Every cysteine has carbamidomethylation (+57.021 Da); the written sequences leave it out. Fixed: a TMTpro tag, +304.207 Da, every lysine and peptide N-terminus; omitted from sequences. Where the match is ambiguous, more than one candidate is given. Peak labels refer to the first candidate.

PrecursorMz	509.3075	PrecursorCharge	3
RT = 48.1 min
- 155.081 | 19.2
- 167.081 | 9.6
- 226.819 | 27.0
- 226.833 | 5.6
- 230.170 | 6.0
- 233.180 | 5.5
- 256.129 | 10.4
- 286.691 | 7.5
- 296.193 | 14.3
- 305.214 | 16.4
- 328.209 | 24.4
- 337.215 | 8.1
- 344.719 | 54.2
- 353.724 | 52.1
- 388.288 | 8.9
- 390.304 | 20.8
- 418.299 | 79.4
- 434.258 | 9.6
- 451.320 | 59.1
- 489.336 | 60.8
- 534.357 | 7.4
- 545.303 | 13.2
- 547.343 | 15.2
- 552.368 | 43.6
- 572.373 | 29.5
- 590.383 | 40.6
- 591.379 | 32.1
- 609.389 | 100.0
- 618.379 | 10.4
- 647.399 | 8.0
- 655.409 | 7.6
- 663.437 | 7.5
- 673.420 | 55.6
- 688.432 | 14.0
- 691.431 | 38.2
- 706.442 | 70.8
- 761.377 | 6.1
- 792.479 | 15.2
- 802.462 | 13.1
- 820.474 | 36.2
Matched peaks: y1 (451.32) | y2 (552.37) | y3 (609.39) | y4 (706.44) | y4 2+ (353.72) | b1 (418.30) | b2 (489.34) | b3 (590.38) | b4 (691.43) | b5 (820.47) | y2-H2O (534.36) | y3-H2O (591.38) | y3-H2O 2+ (296.19) | y4-H2O (688.43) | y4-H2O 2+ (344.72) | b3-H2O (572.37) | b4-H2O (673.42) | b5-H2O (802.46) | a1 (390.30) | a4 (663.44) | a5 (792.48) | int PG (155.08) | int PGT (256.13) | intact tag (305.21)
Best match: IATTEPGTK - 99%
PTMs: only the fixed ones | Formula: C55[13C]14H118N12[15N]4O21 | Theoretical neutral mass: 1524.9009 Da | Precursor mass error: -0.1 ppm | Cleavages seen: 8 of 8 | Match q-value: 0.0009 | Neutral mass: 1524.901 Da

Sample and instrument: Digested with trypsin. Tandem mass spectra were obtained on Orbitrap Fusion Lumos.